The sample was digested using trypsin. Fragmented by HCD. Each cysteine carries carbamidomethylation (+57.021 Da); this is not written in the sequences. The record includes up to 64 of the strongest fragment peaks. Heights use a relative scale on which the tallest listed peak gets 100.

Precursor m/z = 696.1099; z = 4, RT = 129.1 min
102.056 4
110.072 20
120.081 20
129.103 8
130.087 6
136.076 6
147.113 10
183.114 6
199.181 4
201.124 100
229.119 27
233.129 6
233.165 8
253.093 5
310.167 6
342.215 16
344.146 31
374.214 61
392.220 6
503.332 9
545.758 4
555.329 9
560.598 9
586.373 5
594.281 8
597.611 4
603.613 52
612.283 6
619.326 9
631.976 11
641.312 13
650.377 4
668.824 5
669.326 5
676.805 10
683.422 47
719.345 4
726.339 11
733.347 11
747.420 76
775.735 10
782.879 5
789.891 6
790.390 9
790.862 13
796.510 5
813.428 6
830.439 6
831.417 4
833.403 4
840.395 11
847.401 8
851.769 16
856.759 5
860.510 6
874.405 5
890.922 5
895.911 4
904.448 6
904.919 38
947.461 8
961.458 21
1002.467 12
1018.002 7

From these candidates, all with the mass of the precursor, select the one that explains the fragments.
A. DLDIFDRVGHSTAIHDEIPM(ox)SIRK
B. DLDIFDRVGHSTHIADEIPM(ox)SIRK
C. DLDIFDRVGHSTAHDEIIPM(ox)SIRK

The answer is C, DLDIFDRVGHSTAHDEIIPM(ox)SIRK. Series b and y, matched ions: 15 for A, 15 for B and 18 for C.

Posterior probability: 0.99
Peak labels:
102.056 imm(E)
110.072 imm(H)
120.081 imm(F)
129.103 y1-H2O
130.087 y1-NH3
147.113 y1
201.124 a2
229.119 b2
253.093 internal-HD
342.215 y6-CH4SO(2+)
344.146 b3
374.214 y6(2+)
503.332 y4
560.598 b15(3+)
586.373 y5-CH4SO
603.613 b16(3+)
641.312 b17(3+)
683.422 y6-CH4SO
747.420 y6
775.735 y20(3+)
782.879 b14(2+)
796.510 y7-CH4SO
813.428 y21(3+)
840.395 b15(2+)
851.769 y22(3+)
860.510 y7
895.911 b16-H2O(2+)
904.919 b16(2+)
961.458 b17(2+)
1018.002 b18(2+)